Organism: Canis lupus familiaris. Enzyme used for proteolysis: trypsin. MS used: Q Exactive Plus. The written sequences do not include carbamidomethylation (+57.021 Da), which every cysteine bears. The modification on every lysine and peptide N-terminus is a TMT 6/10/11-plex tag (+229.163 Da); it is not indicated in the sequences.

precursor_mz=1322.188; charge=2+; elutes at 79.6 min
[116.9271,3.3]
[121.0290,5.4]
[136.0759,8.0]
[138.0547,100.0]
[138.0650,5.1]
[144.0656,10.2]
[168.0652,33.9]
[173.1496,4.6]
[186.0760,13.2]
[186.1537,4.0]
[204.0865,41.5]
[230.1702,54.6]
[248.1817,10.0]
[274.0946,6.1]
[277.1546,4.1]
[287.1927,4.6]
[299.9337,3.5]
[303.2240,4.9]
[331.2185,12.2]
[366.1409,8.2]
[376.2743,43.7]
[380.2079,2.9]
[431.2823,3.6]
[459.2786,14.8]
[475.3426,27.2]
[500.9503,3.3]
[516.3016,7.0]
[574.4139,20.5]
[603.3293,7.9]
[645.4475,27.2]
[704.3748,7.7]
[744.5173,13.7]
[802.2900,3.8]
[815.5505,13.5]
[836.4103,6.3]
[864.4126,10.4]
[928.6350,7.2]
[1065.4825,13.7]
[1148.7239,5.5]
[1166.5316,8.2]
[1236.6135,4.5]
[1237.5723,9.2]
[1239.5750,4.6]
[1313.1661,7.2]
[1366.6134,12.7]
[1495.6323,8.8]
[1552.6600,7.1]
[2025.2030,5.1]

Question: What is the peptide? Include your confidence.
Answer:
  TQGSTCSNTAEEGYLAVAVVK: high

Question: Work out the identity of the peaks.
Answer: 376.2743 y1+, 475.3426 y2+, 574.4139 y3+, 645.4475 y4+, 744.5173 y5+, 815.5505 y6+, 928.6350 y7+, 1148.7239 y9+, 331.2185 b1+, 459.2786 b2+, 516.3016 b3+, 603.3293 b4+, 704.3748 b5+, 864.4126 b6+, 1065.4825 b8+, 1166.5316 b9+, 1237.5723 b10+, 1366.6134 b11+, 1495.6323 b12+, 1552.6600 b13+, 303.2240 a1+, 431.2823 a2+, 836.4103 a6+, 1313.1661 precursor-H2O++, 277.1546 int(YL), 136.0759 immonium Y, 230.1702 tag ion

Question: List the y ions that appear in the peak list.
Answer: y1, y2, y3, y4, y5, y6, y7 and y9.